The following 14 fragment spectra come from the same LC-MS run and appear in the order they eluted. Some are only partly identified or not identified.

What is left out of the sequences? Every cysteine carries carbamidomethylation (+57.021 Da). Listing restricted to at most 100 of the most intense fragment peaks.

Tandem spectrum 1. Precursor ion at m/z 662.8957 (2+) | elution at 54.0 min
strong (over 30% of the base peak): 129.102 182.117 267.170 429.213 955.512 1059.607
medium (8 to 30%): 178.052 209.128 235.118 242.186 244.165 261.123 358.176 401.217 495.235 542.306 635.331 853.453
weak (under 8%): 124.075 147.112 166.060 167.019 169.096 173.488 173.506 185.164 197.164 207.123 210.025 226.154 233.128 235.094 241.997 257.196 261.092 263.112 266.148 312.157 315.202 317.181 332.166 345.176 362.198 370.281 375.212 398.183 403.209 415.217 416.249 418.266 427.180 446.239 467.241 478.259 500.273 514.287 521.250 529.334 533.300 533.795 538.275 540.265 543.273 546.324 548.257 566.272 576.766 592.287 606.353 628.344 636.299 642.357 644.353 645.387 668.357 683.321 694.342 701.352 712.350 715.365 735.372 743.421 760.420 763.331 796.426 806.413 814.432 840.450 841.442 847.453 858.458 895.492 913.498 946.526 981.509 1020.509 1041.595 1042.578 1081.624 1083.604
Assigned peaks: y(1) (147.11) | y(2) (244.17) | y(3) (315.20) | y(4) (416.25) | y(5) (529.33) | y(6) (644.35) | y(7) (743.42) | y(8) (858.46) | y(9) (955.51) | y(9) 2+ (478.26) | y(10) (1083.60) | y(10) 2+ (542.31) | y(11) 2+ (606.35) | b(2) (242.19) | b(3) (370.28) | b(10) (1081.62) | y(1)-H2O (129.10) | y(2)-H2O (226.15) | y(8)-H2O (840.45) | y(10)-H2O 2+ (533.30) | y(10)-NH3 2+ (533.80)
Top candidate: LKKPDVDITAPK
Reliability: 99%
Calculated monoisotopic mass: 1323.7762 Da
Precursor error: +0.5 ppm
Organism: Mus musculus

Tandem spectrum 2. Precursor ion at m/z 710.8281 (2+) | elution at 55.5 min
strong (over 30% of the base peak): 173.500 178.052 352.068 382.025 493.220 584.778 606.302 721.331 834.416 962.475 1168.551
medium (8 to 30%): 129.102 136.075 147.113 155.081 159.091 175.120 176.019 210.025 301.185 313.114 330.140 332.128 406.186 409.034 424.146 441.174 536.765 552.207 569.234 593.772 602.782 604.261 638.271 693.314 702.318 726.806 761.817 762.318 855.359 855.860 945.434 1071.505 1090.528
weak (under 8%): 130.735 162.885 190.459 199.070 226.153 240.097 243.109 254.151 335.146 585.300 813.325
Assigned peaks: y(1) (175.12) | y(2) (335.15) | y(3) (406.19) | y(4) (493.22) | y(5) (606.30) | y(6) (721.33) | y(7) (834.42) | y(8) (962.48) | y(9) (1090.53) | y(10) 2+ (602.78) | y(8)-NH3 (945.43) | y(9)-H2O 2+ (536.77) | b(2)-H2O (199.07) | b(3)-H2O (313.11) | b(4)-H2O (441.17) | b(5)-H2O (569.23) | prec-NH3 2+ (702.32) | int. SNQ (330.14)
Top candidate: ESNQQLDLSACR
Reliability: 99%
Calculated monoisotopic mass: 1419.6412 Da
Precursor error: +0.3 ppm
Organism: Mus musculus

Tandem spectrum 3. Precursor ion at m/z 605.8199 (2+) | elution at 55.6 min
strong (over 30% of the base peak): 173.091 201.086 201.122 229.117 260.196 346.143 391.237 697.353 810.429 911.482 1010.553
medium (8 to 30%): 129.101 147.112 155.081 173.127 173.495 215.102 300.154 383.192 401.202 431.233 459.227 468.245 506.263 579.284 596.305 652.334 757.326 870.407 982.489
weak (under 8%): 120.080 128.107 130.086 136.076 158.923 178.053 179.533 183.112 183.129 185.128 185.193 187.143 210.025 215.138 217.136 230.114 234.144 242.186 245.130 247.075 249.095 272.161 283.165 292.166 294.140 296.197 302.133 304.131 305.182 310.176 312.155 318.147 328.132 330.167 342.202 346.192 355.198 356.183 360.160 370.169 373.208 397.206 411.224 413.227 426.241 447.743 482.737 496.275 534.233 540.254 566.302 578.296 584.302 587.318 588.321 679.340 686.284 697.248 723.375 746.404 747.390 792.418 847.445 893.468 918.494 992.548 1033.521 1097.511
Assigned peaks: y(1) (147.11) | y(2) (310.18) | y(3) (411.22) | y(4) (468.25) | y(5) (596.31) | y(6) (697.35) | y(7) (810.43) | y(8) (911.48) | y(9) (1010.55) | b(2) (201.09) | b(3) (300.15) | b(4) (401.20) | y(1)-H2O (129.10) | y(1)-NH3 (130.09) | y(2)-H2O (292.17) | y(5)-H2O (578.30) | y(5)-NH3 (579.28) | y(6)-H2O (679.34) | y(7)-H2O (792.42) | y(7)-NH3 2+ (397.21) | y(8)-H2O (893.47) | y(9)-H2O (992.55) | b(4)-H2O (383.19) | b(5)-H2O (496.28) | a(2) (173.09) | a(3) (272.16) | a(4) (373.21) | int. VT-CO (173.13) | int. VT-H2O (183.11) | int. TI-CO (187.14) | int. VT (201.12) | int. TI (215.14) | int. EV (229.12) | int. TQ (230.11) | int. EVT-H2O (312.16) | int. EVT (330.17) | Imm-Y (136.08)
Top candidate: AEVTITQGTYK
Reliability: 99%
Calculated monoisotopic mass: 1209.6241 Da
Precursor error: +0.9 ppm
Organism: Mus musculus

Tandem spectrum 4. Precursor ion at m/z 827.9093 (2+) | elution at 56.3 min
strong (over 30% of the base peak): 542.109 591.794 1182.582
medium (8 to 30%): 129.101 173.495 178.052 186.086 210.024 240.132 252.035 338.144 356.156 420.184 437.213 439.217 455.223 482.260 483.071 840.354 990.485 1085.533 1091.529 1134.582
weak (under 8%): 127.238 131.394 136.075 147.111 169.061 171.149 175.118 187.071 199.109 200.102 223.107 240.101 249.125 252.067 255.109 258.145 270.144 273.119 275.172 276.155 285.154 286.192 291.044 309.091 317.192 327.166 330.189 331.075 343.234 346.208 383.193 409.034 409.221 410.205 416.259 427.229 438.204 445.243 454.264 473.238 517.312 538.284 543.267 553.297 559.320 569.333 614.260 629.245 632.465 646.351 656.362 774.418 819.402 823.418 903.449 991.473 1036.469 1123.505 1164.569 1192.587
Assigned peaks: y(1) (147.11) | y(3) (343.23) | y(5) (569.33) | y(6) (656.36) | y(10) (1085.53) | y(10) 2+ (543.27) | y(11) (1182.58) | y(11) 2+ (591.79) | b(2) (186.09) | b(3) (273.12) | b(5) (473.24) | y(1)-H2O (129.10) | y(4)-H2O (454.26) | y(11)-H2O (1164.57) | b(2)-NH3 (169.06) | b(3)-H2O (255.11) | b(4)-H2O (356.16) | b(5)-H2O (455.22) | a(5) (445.24) | prec-NH3 2+ (819.40) | int. PPCTAS (614.26)
Top candidate: GQSTVPPCTASPEPVK
Reliability: 99%
Calculated monoisotopic mass: 1653.8032 Da
Precursor error: +0.5 ppm
Organism: Mus musculus

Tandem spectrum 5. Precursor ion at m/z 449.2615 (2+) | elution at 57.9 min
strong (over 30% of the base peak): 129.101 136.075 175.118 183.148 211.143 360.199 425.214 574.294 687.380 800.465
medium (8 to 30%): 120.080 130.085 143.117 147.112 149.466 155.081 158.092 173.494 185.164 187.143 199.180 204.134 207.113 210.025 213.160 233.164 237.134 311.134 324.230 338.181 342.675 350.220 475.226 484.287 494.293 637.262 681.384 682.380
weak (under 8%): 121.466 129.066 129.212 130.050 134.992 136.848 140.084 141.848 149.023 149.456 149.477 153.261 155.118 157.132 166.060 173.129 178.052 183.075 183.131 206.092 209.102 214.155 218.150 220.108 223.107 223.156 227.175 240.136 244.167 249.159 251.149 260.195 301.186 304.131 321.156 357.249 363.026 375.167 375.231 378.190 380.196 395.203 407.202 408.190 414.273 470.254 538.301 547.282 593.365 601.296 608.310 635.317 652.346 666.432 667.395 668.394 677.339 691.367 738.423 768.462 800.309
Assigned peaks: y(1) (175.12) | y(3) (360.20) | y(4) (475.23) | y(5) (574.29) | y(6) (687.38) | y(7) (800.47) | b(2) (211.14) | b(3) (324.23) | y(1)-NH3 (158.09) | a(2) (183.15)
Top candidate: PLLVDGQR
Reliability: 99%
Calculated monoisotopic mass: 896.5080 Da
Precursor error: +0.5 ppm
Organism: Mus musculus

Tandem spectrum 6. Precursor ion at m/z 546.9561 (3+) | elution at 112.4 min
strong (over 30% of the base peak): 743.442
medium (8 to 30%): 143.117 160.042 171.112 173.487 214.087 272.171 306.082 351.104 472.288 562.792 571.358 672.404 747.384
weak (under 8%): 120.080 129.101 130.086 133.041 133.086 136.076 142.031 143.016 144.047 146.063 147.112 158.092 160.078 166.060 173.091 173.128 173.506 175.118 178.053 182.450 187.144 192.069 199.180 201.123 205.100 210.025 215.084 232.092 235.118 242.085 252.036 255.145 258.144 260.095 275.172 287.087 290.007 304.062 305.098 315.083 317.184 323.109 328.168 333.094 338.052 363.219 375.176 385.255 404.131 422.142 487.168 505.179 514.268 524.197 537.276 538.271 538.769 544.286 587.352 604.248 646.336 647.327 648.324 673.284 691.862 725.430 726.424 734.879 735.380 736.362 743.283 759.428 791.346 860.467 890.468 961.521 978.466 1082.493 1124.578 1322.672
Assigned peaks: y(1) (147.11) | y(2) (275.17) | y(5) (646.34) | y(6) (759.43) | y(7) (890.47) | y(8) 2+ (514.27) | y(9) (1124.58) | y(9) 2+ (562.79) | y(13) 2+ (734.88) | b(2) (171.11) | b(3) (258.14) | y(1)-H2O (129.10) | y(1)-NH3 (130.09) | a(2) (143.12) | y(13) 2+ 13C (735.38)
Top candidate: AVSSGLPHMIEELQK
Reliability: 99%
Calculated monoisotopic mass: 1637.8447 Da
Precursor error: +1.1 ppm
Organism: Mus musculus

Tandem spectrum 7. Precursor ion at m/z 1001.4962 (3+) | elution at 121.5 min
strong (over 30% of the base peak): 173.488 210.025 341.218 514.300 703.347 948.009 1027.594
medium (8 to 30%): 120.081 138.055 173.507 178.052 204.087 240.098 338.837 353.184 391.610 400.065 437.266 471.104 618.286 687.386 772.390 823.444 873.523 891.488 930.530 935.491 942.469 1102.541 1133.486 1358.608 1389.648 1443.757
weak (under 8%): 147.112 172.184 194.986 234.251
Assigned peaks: y(1) (147.11) | y(3) (341.22) | y(8) (873.52) | y(8) 2+ (437.27) | y(9) (930.53) | y(10) (1027.59) | y(10) 2+ (514.30) | y(19) 2+ (935.49) | b(10) (1133.49) | b(13) (1358.61) | int. PTFGSQ (618.29) | Imm-F (120.08)
Top candidate: GPQPNYESPYPGAPTFGSQPGPPQPLPPK
Reliability: 90%
Calculated monoisotopic mass: 3001.4610 Da
Precursor error: +1.9 ppm
Organism: Mus musculus

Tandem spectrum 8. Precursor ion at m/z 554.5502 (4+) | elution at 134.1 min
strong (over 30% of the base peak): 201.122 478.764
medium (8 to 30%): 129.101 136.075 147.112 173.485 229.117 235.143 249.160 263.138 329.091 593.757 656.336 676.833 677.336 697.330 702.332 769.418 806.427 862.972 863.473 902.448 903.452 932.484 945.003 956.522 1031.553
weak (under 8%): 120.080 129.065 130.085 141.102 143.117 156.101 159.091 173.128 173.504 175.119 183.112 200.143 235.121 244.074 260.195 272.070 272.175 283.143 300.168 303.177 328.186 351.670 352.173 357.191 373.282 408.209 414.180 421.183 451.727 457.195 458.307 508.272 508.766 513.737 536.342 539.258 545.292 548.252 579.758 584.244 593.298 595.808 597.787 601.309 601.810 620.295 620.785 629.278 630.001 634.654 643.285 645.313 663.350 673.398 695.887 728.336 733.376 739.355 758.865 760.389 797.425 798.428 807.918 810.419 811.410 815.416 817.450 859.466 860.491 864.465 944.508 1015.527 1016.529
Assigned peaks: y(1) (147.11) | y(2) (260.20) | y(3) (373.28) | y(4) (536.34) | y(5) (673.40) | y(7) (859.47) | y(8) (956.52) | y(8) 2+ (478.76) | y(14) 2+ (806.43) | y(15) 2+ (862.97) | y(16) 2+ (944.51) | y(16) 3+ (630.00) | b(2) (229.12) | b(3) (328.19) | y(1)-H2O (129.10) | y(1)-NH3 (130.09) | y(13)-NH3 2+ (769.42) | y(14)-H2O 2+ (797.43) | a(2) (201.12) | int. PGEH (421.18) | int. PGEHY (584.24) | int. PGEHYI (697.33) | Imm-Y (136.08) | y(15) 2+ 13C (863.47) | y(16) 2+ 13C (945.00)
Top candidate: DIVYIGLRDVDPGEHYIIK
Reliability: 99%
Calculated monoisotopic mass: 2214.1685 Da
Precursor error: +1.5 ppm
Organism: Mus musculus

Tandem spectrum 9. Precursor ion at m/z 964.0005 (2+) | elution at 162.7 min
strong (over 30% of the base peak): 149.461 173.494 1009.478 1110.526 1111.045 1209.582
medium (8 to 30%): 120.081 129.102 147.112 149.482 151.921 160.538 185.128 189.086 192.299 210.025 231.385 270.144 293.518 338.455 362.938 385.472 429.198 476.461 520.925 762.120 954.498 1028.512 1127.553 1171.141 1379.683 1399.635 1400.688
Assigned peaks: y(9) (1009.48) | y(10) (1110.53) | y(11) (1209.58) | y(13) (1379.68) | b(2) (189.09) | b(3)-H2O (270.14) | Imm-F (120.08)
Top candidate: TSVLFGLVTGTENQFASR
Reliability: 90%
Calculated monoisotopic mass: 1925.9847 Da
Precursor error: +0.9 ppm

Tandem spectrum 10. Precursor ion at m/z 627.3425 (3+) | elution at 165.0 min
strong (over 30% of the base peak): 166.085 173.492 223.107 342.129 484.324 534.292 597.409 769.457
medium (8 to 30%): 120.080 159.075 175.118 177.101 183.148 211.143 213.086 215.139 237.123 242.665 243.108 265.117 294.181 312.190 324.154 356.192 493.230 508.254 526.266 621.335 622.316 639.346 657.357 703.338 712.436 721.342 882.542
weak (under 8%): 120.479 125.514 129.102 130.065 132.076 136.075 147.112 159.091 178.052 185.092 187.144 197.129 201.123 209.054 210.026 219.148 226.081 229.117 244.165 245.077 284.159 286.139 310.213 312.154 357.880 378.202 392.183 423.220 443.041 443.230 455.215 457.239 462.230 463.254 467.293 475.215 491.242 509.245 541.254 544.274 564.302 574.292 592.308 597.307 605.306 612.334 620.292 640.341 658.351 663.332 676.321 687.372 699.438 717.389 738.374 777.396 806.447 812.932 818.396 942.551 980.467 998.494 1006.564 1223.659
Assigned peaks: y(1) (175.12) | y(4) (484.32) | y(4) 2+ (242.67) | y(5) (597.41) | y(6) (712.44) | y(7) (769.46) | y(8) (882.54) | y(11) (1223.66) | y(11) 2+ (612.33) | b(2) (243.11) | b(3) (356.19) | b(4) (443.23) | b(5) (544.27) | b(6) (657.36) | b(9) (998.49) | y(4)-NH3 (467.29) | b(2)-NH3 (226.08) | b(5)-H2O (526.27) | b(6)-H2O (639.35) | b(9)-H2O (980.47) | prec-H2O 3+ (621.34) | int. LGD (286.14) | int. TLP-H2O (294.18) | int. PLV (310.21) | int. TLP (312.19) | int. PDE (342.13) | int. LPDE (455.22)
Top candidate: NQLSTLPDELGDLPLVR
Reliability: 99%
Calculated monoisotopic mass: 1879.0051 Da
Precursor error: +0.3 ppm

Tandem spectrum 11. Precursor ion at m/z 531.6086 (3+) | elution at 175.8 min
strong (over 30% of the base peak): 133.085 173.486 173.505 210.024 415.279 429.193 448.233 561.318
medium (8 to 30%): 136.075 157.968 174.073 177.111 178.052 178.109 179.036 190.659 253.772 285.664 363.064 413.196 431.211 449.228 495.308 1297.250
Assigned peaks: y(4) (448.23) | y(5) (561.32) | y(4)-NH3 (431.21) | Imm-Y (136.08)
Top candidate: GGLDEALYNVIAMAR
Reliability: 60%

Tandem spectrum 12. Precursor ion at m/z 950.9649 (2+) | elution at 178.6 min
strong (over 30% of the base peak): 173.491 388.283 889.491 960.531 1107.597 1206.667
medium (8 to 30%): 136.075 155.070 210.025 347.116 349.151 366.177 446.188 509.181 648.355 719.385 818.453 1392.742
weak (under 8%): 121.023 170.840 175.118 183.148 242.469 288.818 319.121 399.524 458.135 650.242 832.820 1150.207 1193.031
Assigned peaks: y(1) (175.12) | y(5) (648.36) | y(6) (719.39) | y(7) (818.45) | y(8) (889.49) | y(9) (960.53) | y(10) (1107.60) | y(11) (1206.67) | y(12) (1392.74) | b(3) (349.15) | b(4) (509.18) | int. CW-CO (319.12) | int. CW (347.12) | int. CWV (446.19) | Imm-Y (136.08)
Top candidate: YGQCWVFAAVACTVLR
Reliability: 99%
Calculated monoisotopic mass: 1899.9124 Da
Precursor error: +1.5 ppm
Organism: Mus musculus

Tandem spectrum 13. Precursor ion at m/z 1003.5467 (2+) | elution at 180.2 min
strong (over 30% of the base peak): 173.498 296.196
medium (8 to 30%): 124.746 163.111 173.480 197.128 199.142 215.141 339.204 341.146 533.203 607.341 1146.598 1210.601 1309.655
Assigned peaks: y(5) (607.34) | y(11) (1210.60) | y(12) (1309.66) | b(2) (215.14) | y(11)-CH4SO (1146.60) | b(2)-H2O (197.13) | b(3)-H2O (296.20)
Top candidate: ITVVGVGAVGMACAISILM[Oxidation]K
Reliability: 50%
Next best: ITVVGVGAVGM[Oxidation]ACAISILMK (5%)
The doubt is over which residue is modified.

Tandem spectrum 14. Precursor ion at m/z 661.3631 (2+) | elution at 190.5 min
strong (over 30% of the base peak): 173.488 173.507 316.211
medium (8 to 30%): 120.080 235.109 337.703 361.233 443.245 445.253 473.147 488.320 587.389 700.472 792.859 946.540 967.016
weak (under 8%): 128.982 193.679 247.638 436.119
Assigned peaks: y(4) (488.32) | y(5) (587.39) | y(6) (700.47) | y(8) (946.54) | a(2) (235.11) | Imm-F (120.08)
Top candidate: FDIDMLVSLLR
Reliability: 90%
Calculated monoisotopic mass: 1320.7112 Da
Precursor error: +0.4 ppm
Organism: Mus musculus

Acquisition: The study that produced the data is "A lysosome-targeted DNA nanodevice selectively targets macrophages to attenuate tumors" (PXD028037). The sample originates from Mus musculus. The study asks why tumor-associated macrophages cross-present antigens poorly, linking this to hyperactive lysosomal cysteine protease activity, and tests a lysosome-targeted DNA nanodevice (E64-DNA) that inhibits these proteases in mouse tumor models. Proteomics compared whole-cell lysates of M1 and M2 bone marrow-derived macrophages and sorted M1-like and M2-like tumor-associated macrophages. Digestion was done with trypsin. The mass spectrometer used was Orbitrap Fusion Lumos, with HCD as the fragmentation method.